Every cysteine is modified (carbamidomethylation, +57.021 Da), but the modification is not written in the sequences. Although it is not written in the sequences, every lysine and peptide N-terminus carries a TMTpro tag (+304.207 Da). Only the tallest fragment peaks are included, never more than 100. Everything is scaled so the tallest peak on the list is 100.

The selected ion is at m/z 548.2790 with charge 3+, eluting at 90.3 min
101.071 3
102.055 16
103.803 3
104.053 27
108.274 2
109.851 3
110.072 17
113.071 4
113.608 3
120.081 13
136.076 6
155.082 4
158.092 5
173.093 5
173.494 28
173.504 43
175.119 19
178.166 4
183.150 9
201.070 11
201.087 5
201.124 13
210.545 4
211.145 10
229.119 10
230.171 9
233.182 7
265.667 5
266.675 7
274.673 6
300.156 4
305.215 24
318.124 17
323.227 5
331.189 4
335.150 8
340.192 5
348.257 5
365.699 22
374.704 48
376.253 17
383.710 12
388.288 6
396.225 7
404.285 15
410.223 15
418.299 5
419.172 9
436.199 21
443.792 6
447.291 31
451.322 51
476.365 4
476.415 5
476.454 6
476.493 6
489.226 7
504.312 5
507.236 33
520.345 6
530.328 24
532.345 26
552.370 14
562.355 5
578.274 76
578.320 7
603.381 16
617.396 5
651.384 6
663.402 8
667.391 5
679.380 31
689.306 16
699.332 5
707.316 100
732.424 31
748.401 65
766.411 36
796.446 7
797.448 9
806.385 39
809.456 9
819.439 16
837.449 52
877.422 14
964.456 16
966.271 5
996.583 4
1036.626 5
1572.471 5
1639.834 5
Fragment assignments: 175.12: y1; 335.15: y2; 436.20: y3; 507.24: y4; 578.27: y5; 707.32: y6; 806.39: y7; 877.42: y8; 964.46: y9; 376.25: b1; 447.29: b2; 679.38: b4; 766.41: b5; 837.45: b6; 158.09: y1-NH3; 318.12: y2-NH3; 419.17: y3-NH3; 489.23: y4-H2O; 689.31: y6-H2O; 530.33: b3-H2O; 748.40: b5-H2O; 819.44: b6-H2O; 348.26: a1; 520.35: a3; 651.38: a4; 809.46: a6; 155.08: int(AT-H2O); 173.09: int(AT); 201.09: int(EA); 201.12: int(VE-CO); 229.12: int(VE); 300.16: int(AVE); 102.06: imm. E; 104.05: imm. M; 305.22: tag ion
Match: AATMSAVEAATCR
Assignment confidence: almost certain, 99%
PTMs: only the fixed ones | Elemental formula: C60[13C]7H116N18[15N]2O23S2 | Calculated monoisotopic mass: 1641.8139 Da | Precursor mass error: +0.8 ppm | Cleavages seen: 11 of 12

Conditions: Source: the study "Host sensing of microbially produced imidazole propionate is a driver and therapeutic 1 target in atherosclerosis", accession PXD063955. Taxon: Mus musculus. Proteins were subjected to digestion with trypsin. The peptide ions were fragmented by HCD; the mass spectrometer was Orbitrap Fusion.